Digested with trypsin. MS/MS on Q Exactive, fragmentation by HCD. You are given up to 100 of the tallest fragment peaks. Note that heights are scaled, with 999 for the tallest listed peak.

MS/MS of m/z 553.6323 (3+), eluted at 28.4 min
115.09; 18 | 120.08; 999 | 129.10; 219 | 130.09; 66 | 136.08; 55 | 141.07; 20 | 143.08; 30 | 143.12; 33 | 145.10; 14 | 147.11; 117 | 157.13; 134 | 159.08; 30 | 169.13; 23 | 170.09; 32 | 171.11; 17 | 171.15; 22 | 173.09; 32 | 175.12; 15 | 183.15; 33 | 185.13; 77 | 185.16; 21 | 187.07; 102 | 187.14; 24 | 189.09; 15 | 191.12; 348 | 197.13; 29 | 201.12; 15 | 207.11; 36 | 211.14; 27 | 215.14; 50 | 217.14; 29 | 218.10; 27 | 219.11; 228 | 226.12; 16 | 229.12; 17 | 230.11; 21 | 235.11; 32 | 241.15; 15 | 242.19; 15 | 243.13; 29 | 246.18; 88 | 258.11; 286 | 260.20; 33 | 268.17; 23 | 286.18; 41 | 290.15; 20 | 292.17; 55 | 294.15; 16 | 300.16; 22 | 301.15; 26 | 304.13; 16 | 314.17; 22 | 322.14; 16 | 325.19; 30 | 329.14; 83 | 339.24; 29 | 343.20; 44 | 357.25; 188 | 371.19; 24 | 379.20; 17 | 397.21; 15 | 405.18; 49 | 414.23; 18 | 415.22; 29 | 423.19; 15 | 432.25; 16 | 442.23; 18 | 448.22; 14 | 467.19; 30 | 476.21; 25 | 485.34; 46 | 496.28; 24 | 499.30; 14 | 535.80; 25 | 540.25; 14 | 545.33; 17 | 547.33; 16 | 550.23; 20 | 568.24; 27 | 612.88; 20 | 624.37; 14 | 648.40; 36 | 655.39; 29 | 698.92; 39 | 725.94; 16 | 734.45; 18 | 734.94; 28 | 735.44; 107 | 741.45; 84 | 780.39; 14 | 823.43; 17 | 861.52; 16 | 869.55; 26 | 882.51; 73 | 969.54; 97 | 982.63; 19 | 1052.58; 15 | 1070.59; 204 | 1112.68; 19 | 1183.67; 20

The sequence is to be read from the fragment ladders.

Neutral precursor mass: 1657.875 Da, from m/z 553.6323 at charge 3+.

y series, read from the C-terminus, starting from water plus a proton (19.018):
y1 147.11: +128.09 = K
y2 260.20: +113.09 = L/I
y3 357.25: +97.05 = P
y4 485.34: +128.09 = K
y5 648.40: +163.06 = Y
y6 735.44: +87.04 = S
y7 882.51: +147.07 = F
y8 969.54: +87.03 = S
y9 1070.59: +101.05 = T
y10 1183.67: +113.08 = L/I
Interval from the last y ion to the full peptide (MH+): 475.21 = a stretch that the mass alone does not identify

b ions: N-terminus first, starting mass one proton (1.007):
b2 219.11: +218.10 = a gap that fits A + F (order open)
b3 290.15: +71.04 = A
b4 405.18: +115.03 = D
b5 476.21: +71.03 = A

So far the sequence reads {218.10}ADALTSFSYKPLK, with masses in place of the unread parts. L = Leu or Ile.

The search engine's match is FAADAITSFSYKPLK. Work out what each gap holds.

The gap of 218.10 is FA, calculated 218.106.
The whole peptide comes to 1657.872 Da, against 1657.875 measured.

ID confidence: 99%
Assignments:
ion	m/z
int AA-CO	115.09
immonium F	120.08
y1-H2O	129.10
y1-NH3	130.09
immonium Y	136.08
int AA	143.08
y1	147.11
int AI-CO	157.13
int AD-CO	159.08
int PL-CO	183.15
int AI	185.13
int AD	187.07
int IT-CO	187.14
int TS	189.09
a2	191.12
int IT-H2O	197.13
int SF-CO	207.11
int PL	211.14
int IT	215.14
b2	219.11
int SF	235.11
y2-H2O	242.19
int AAD	258.11
y2	260.20
int AIT-H2O	268.17
int AIT	286.18
b3	290.15
int YK	292.17
int DAI	300.16
int SFS-H2O	304.13
int SFS	322.14
int AADA	329.14
y3-H2O	339.24
y3	357.25
int ADAI	371.19
int SYK	379.20
b4	405.18
int TSFS	423.19
a5	448.22
b5	476.21
y4	485.34
y9²⁺	535.80
y5	648.40
y6	735.44
y7	882.51
y8	969.54
y9-H2O	1052.58
y9	1070.59
y10	1183.67